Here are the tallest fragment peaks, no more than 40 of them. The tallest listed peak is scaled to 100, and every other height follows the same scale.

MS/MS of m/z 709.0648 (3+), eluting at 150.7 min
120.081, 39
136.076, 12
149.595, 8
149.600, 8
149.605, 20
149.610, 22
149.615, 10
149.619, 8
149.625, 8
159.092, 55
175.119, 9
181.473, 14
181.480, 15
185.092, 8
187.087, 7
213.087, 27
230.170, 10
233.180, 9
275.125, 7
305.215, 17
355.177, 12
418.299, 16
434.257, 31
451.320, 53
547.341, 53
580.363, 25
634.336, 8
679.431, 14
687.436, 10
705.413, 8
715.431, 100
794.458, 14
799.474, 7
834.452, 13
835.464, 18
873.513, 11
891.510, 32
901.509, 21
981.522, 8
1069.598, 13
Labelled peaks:
451.320	y1
580.363	y2
679.431	y3
794.458	y4
891.510	y5
434.257	b1
547.341	b2
715.431	b4
901.509	b5
1069.598	b7-H2O
687.436	a4
873.513	a5
185.092	int PD-CO
213.087	int PD
355.177	int PAW
120.081	imm F
159.092	imm W
305.215	intact tag
Best match: (+304.21)-ELPAWVSFPDVEK(+304.21) - secure, 99%
Modified residues: a TMTpro tag on the N-terminus and a TMTpro tag on K13
Cleavages seen: 9 of 12
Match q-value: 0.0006
Neutral mass: 2124.173 Da

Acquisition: The study's record names Homo sapiens and Mus musculus. Enzyme: trypsin. MS/MS on Orbitrap Eclipse, fragmentation by HCD.